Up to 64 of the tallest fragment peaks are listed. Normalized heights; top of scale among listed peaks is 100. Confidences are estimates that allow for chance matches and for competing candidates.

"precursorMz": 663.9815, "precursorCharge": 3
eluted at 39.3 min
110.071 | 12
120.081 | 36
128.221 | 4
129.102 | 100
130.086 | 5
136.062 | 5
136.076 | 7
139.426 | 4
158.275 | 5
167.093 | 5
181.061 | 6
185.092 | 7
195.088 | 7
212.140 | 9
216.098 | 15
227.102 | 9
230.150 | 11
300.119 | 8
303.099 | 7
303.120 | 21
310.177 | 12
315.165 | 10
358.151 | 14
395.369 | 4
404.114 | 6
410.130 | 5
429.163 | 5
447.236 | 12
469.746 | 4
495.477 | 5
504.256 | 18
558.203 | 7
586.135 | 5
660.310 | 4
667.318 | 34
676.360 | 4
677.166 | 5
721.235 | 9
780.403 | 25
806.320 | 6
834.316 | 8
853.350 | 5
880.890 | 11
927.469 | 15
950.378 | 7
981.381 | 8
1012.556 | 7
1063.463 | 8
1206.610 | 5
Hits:
- TKPSDEEM(+31.99)LFIYGHYK | likely
Neutral mass: 1988.923 Da
Peaks accounted for:
310.177,y2
447.236,y3
504.256,y4
667.318,y5
780.403,y6
927.469,y7
880.890,y14 2+
230.150,b2
950.378,b8
1063.463,b9
129.102,y1-H2O
130.086,y1-NH3
212.140,b2-H2O
167.093,GH-CO internal
185.092,PS internal
195.088,GH internal
300.119,PSD internal
358.151,YGH internal
429.163,PSDE internal
558.203,PSDEE internal
721.235,PSDEEM(+31.99) internal
110.071,H immonium
120.081,F immonium
136.076,Y immonium

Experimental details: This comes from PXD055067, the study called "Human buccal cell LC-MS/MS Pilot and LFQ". Derived from Homo sapiens. Recorded for this sample: material: buccal epithelial cells; clinical group: healthy control. Digested with trypsin. Fragmentation by HCD; spectra measured on Q Exactive HF-X.